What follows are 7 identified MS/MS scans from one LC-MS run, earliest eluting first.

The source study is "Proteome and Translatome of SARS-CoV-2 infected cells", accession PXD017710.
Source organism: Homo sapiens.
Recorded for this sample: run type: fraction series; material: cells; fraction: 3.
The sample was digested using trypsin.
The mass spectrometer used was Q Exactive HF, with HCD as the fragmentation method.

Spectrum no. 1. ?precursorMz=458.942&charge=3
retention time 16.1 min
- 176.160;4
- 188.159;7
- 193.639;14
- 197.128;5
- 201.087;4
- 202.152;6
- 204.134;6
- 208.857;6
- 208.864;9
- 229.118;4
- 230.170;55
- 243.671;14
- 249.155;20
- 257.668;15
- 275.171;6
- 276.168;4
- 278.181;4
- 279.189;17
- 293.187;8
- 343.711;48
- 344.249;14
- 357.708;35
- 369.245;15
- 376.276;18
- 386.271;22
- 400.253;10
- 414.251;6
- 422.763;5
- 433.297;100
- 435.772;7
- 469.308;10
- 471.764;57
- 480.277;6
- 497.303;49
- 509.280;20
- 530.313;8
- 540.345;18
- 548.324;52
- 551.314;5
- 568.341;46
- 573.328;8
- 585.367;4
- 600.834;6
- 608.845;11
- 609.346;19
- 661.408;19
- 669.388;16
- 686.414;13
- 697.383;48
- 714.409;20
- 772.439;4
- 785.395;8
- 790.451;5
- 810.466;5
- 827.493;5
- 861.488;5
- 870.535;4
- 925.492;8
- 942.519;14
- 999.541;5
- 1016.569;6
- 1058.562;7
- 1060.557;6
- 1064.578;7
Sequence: (+229.16)-RQAELDGK(+229.16) - 99%
Modified residues: a TMT 6/10/11-plex tag on the N-terminus and a TMT 6/10/11-plex tag on K8
Intensity explained: 66%
Ion assignments: 433.30 is y2, 471.76 is b6^2, 230.17 is whole tag, 548.32 is y3, 497.30 is b2-NH3, 697.38 is b4-NH3, 568.34 is b3-NH3, 357.71 is b4^2, 386.27 is b1, 714.41 is b4, 249.16 is b2-NH3^2, 661.41 is y4, 376.28 is y1, 257.67 is b2^2, 942.52 is b6, 193.64 is b1^2, 686.41 is a4, 530.31 is y3-H2O, 925.49 is b6-NH3, 293.19 is b3^2, 414.25 is b5^2, 827.49 is b5, 790.45 is y5, 999.54 is b7, 861.49 is y6, 810.47 is b5-NH3, 772.44 is y5-H2O, 201.09 is internal AE, 585.37 is b3, 229.12 is internal LD

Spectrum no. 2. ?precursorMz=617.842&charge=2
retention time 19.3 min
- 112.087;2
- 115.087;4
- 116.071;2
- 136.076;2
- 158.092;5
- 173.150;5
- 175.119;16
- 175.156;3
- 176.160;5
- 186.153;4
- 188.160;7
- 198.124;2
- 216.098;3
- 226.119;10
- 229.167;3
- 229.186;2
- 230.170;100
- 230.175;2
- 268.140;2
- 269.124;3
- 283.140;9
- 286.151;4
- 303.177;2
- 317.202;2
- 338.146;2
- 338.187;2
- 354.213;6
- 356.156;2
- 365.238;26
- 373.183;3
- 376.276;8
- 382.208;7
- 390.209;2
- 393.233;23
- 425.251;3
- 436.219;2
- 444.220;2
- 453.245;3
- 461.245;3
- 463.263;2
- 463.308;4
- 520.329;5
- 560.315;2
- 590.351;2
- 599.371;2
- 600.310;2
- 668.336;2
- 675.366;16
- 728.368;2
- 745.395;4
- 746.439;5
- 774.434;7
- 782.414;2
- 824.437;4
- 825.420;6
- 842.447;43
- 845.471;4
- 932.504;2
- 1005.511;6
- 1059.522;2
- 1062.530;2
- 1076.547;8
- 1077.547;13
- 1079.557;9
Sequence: (+229.16)-YPQGVASQR - 99%
Modified residues: a TMT 6/10/11-plex tag on the N-terminus
Intensity explained: 68%
Ion assignments: 230.17 is whole tag, 842.45 is y8, 365.24 is a1, 393.23 is b1, 175.12 is y1, 675.37 is b4, 283.14 is internal PQG, 382.21 is internal PQGV, 774.43 is b5, 825.42 is y8-NH3, 746.44 is a5, 158.09 is y1-NH3, 745.40 is y7, 824.44 is y8-H2O, 845.47 is b6, 286.15 is y2-NH3, 453.25 is internal PQGVA, 373.18 is y3-NH3, 461.25 is y4, 728.37 is y7-NH3, 303.18 is y2, 112.09 is imm(R-NH3), 390.21 is y3, 444.22 is y4-NH3, 590.35 is a3, 600.31 is y6-NH3, 560.32 is y5, 136.08 is imm(Y), 932.50 is b7

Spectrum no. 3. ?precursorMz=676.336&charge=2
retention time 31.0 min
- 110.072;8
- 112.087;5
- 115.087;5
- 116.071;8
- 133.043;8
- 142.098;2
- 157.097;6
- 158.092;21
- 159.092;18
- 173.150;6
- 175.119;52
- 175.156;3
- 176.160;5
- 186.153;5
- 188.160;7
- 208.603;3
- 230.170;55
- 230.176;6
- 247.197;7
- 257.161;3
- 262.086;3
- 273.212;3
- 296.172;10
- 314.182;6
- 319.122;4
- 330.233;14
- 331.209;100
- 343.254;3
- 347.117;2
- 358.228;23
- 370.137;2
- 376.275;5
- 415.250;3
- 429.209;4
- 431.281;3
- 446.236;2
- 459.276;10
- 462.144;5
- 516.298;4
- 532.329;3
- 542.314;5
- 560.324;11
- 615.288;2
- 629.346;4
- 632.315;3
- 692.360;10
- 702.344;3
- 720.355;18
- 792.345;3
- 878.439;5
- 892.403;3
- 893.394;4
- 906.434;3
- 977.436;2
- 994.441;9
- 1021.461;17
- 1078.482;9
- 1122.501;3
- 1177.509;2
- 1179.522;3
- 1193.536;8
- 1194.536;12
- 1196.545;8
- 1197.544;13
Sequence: (+229.16)-QTTC(+57.02)WDGVR - 99%
Modified residues: a TMT 6/10/11-plex tag on the N-terminus and carbamidomethylation on C4
Intensity explained: 74%
Ion assignments: 331.21 is y3, 230.17 is whole tag, 175.12 is y1, 358.23 is b1, 158.09 is y1-NH3, 720.36 is b4, 159.09 is imm(W), 1021.46 is b6, 330.23 is a1, 560.32 is b3, 459.28 is b2, 692.36 is a4, 1078.48 is b7, 994.44 is y8, 133.04 is imm(C(cam)), 314.18 is y3-NH3, 157.10 is internal GV, 878.44 is a5, 112.09 is imm(R-NH3), 462.14 is internal C(+57.02)WD, 542.31 is b3-H2O, 893.39 is y7, 319.12 is internal C(+57.02)W-CO, 429.21 is y4-NH3, 702.34 is b4-H2O, 431.28 is a2, 262.09 is internal TC(+57.02), 906.43 is b5, 257.16 is y2-NH3, 632.32 is y5, 792.35 is y6, 532.33 is a3, 347.12 is internal C(+57.02)W, 446.24 is y4, 615.29 is y5-NH3

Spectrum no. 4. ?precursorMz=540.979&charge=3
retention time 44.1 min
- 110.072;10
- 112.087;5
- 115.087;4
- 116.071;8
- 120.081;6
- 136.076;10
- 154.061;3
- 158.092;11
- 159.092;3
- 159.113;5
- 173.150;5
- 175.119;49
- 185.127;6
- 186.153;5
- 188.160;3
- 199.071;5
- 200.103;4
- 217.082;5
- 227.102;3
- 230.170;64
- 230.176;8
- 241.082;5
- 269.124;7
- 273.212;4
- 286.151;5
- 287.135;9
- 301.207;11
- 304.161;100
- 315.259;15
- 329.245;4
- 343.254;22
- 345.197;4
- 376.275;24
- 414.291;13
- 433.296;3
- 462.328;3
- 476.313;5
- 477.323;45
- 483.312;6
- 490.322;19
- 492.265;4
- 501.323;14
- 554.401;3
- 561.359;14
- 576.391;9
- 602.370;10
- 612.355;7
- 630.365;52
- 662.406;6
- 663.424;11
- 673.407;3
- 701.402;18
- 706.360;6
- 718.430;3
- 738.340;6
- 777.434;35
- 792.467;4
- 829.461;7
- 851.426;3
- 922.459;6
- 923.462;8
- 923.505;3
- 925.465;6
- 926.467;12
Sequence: (+229.16)-AISEAQESVTK(+229.16) - 99%
Modified residues: a TMT 6/10/11-plex tag on the N-terminus and a TMT 6/10/11-plex tag on K11
Intensity explained: 39%
Ion assignments: 230.17 is whole tag, 630.37 is b4, 477.32 is y2, 376.28 is y1, 701.40 is b5, 501.32 is b3, 414.29 is b2, 663.42 is y4, 301.21 is b1, 602.37 is a4, 576.39 is y3, 612.36 is b4-H2O, 829.46 is b6, 483.31 is b3-H2O, 273.21 is a1, 792.47 is y5, 673.41 is a5
Probable second peptide in the scan: (+229.16)-LFATDER/2 at m/z 540.80, with 175.12 is y1, 304.16 is y2, 490.32 is b2, 561.36 is b3, 662.41 is b4, 738.34 is y6, 777.43 is b5

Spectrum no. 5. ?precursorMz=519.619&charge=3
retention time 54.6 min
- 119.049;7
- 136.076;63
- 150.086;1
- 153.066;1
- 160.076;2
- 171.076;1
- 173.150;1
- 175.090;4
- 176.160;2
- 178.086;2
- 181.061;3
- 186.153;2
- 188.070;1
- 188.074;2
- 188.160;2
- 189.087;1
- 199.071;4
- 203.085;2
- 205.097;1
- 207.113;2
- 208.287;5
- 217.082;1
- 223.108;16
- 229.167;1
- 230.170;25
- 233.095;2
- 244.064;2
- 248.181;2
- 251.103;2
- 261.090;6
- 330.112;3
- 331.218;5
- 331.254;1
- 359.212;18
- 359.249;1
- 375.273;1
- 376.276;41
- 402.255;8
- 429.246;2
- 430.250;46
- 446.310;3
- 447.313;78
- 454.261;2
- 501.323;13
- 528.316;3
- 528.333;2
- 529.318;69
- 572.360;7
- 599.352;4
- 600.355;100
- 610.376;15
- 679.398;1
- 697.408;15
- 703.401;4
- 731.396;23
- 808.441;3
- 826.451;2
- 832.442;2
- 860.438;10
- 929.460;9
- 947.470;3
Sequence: (+229.16)-EAVAMESYAK(+229.16) - 99%
Modified residues: a TMT 6/10/11-plex tag on the N-terminus and a TMT 6/10/11-plex tag on K10
Intensity explained: 91%
Ion assignments: 600.36 is b4, 447.31 is y2, 529.32 is b3, 136.08 is imm(Y), 430.25 is b2, 376.28 is y1, 230.17 is whole tag, 731.40 is b5, 359.21 is b1, 223.11 is internal SY-CO, 610.38 is y3, 697.41 is y4, 501.32 is a3, 860.44 is b6, 929.46 is b7-H2O, 402.26 is a2, 572.36 is a4, 261.09 is internal ME, 331.22 is a1, 199.07 is internal ES-H2O, 175.09 is internal AM-CO, 703.40 is a5, 808.44 is y5-H2O, 947.47 is b7, 233.10 is internal ME-CO, 826.45 is y5, 832.44 is a6, 203.09 is internal AM, 251.10 is internal SY, 679.40 is y4-H2O, 359.25 is y1-NH3, 217.08 is internal ES, 189.09 is internal ES-CO

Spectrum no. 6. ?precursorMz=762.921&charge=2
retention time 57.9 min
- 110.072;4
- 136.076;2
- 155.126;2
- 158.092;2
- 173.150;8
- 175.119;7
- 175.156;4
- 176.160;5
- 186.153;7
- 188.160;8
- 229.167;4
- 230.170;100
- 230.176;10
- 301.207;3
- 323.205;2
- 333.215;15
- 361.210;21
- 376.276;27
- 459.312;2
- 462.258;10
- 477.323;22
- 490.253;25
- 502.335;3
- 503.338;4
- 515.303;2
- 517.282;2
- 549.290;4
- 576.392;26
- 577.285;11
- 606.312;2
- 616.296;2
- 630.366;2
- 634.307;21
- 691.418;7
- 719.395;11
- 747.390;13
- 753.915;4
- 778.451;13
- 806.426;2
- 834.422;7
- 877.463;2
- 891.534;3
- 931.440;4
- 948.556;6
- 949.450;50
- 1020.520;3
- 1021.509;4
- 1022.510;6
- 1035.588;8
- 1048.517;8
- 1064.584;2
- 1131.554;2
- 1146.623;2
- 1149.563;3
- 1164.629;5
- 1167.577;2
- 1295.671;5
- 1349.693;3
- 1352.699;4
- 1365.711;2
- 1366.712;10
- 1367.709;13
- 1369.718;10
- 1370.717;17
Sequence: (+229.16)-MESGLSDVTK(+229.16) - 99%
Modified residues: a TMT 6/10/11-plex tag on the N-terminus and a TMT 6/10/11-plex tag on K10
Intensity explained: 73%
Ion assignments: 230.17 is whole tag, 949.45 is b7, 376.28 is y1, 576.39 is y3, 490.25 is b2, 477.32 is y2, 634.31 is b4, 361.21 is b1, 333.22 is a1, 747.39 is b5, 778.45 is y5, 719.40 is a5, 577.29 is b3, 462.26 is a2, 1048.52 is b8, 1035.59 is y8, 691.42 is y4, 834.42 is b6, 948.56 is y7, 1164.63 is y9, 931.44 is b7-H2O, 549.29 is a3, 753.92 is precursor-H2O^2, 1149.56 is b9, 891.53 is y6, 1020.52 is a8, 606.31 is a4, 1146.62 is y9-H2O, 806.43 is a6, 459.31 is y2-H2O, 616.30 is b4-H2O, 1131.55 is b9-H2O

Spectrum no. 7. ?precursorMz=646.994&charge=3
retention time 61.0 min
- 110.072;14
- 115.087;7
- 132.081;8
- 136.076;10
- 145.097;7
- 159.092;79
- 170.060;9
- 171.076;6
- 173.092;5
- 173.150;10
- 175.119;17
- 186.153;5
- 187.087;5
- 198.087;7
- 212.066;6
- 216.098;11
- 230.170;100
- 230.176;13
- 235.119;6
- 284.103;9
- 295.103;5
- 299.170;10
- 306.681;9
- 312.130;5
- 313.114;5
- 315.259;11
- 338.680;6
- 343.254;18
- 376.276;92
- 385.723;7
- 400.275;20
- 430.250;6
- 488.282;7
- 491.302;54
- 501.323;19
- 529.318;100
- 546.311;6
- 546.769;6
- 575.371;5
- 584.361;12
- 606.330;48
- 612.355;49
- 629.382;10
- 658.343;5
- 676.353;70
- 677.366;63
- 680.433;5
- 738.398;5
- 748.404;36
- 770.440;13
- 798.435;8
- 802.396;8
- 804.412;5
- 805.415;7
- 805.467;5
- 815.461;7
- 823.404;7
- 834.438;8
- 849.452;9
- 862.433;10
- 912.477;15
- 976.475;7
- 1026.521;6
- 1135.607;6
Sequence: (+229.16)-LGEM(+15.99)WNNTAADDK(+229.16) - 99%
Modified residues: a TMT 6/10/11-plex tag on the N-terminus, oxidation on M4 and a TMT 6/10/11-plex tag on K13
Intensity explained: 75%
Ion assignments: 230.17 is whole tag, 529.32 is b3, 376.28 is y1, 159.09 is imm(W), 676.35 is b4, 677.37 is y4, 491.30 is y2, 612.36 is b4-CH4SO, 606.33 is y3, 748.40 is y5, 400.28 is b2, 501.32 is a3, 343.25 is b1, 912.48 is b6-CH4SO, 216.10 is internal NT, 315.26 is a1, 862.43 is b5, 849.45 is y6, 798.44 is b5-CH4SO, 834.44 is a5, 198.09 is internal NT-H2O, 145.10 is internal TA-CO, 976.48 is b6, 1026.52 is b7-CH4SO, 658.34 is b4-H2O, 173.09 is internal TA